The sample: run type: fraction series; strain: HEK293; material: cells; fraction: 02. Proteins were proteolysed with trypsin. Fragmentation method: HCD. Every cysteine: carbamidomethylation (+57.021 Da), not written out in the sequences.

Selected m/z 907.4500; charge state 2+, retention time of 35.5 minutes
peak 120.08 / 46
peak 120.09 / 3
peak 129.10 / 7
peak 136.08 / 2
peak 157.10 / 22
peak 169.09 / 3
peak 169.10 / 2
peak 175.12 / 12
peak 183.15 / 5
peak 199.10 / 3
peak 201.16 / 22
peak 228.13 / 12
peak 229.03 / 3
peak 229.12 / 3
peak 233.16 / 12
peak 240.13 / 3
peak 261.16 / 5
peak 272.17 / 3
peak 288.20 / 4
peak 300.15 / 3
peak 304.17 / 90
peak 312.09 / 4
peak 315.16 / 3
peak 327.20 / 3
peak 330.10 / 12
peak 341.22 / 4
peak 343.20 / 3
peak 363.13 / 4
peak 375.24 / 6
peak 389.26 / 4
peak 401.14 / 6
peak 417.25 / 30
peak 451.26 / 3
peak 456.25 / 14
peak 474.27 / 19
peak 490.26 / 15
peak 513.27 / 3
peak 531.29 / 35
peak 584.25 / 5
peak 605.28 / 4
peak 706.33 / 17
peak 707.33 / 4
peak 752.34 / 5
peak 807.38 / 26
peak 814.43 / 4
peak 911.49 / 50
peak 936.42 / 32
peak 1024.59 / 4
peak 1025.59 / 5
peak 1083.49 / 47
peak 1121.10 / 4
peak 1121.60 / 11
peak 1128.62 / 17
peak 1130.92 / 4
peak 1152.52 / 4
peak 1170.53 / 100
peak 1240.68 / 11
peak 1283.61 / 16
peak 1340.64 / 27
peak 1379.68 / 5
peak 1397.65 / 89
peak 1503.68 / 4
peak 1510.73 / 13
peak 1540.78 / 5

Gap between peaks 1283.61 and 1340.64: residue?
Measured gap 57.03 versus residue mass 57.02: a match to glycine (G).

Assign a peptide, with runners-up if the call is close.
(+43.01)-LFIGGLSFETTDDSLR
Estimated probability: 0.99
Alternative assignments: nothing close

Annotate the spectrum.
ion	m/z
Imm-F	120.08
a1	129.10
b1	157.10
y1	175.12
internal IGG	228.13
internal FI-CO	233.16
internal FI	261.16
y2	288.20
b2	304.17
internal GGLS	315.16
internal IGGL	341.22
y3	375.24
a3	389.26
b3	417.25
b4	474.27
y4	490.26
b5-H2O	513.27
b5	531.29
y6	706.33
y7	807.38
y8	936.42
y9	1083.49
y10-H2O	1152.52
y10	1170.53
y11	1283.61
y12	1340.64
y13	1397.65
y14	1510.73

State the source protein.
Heterogeneous nuclear ribonucleoprotein A3 (HNRNPA3, P51991), residues 37 to 52.

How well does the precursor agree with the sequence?
Taking 907.4520 as the calculated m/z, the error equals -2.2 ppm.

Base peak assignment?
m/z 1170.53 = y10; the last 10 residues (SFETTDDSLR), charge 1+.